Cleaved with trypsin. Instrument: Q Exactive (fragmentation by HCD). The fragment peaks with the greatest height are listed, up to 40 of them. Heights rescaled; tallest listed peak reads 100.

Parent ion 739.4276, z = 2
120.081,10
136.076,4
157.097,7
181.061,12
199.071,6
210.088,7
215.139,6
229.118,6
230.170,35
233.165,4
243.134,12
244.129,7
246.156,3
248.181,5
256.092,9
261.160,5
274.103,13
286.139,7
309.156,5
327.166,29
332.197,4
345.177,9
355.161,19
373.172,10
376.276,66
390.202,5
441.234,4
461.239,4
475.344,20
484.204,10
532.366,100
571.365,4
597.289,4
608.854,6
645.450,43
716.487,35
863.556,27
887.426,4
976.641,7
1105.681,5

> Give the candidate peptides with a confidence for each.
ESGVELFAIGVK(tmt) [almost certain]

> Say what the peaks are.
y3 at 532.366, y1 at 376.276, y4 at 645.450, cleaved tag at 230.170, y5 at 716.487, y6 at 863.556, y2 at 475.344, b4-H2O at 355.161, b3 at 274.103, internal EL at 243.134, imm F at 120.081, b4 at 373.172, b5-H2O at 484.204, a4 at 345.177, b3-H2O at 256.092, internal SGV at 244.129, y7 at 976.641, internal GVE at 286.139, internal GV at 157.097, internal EL-CO at 215.139, b2-H2O at 199.071, internal VE at 229.118, internal LF at 261.160, y8 at 1105.681, internal ELF at 390.202, internal LF-CO at 233.165, internal LFA at 332.197, internal ELFA at 461.239, b6-H2O at 597.289

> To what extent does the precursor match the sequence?
That is an error of +1.1 ppm, since the calculated m/z is 739.4268.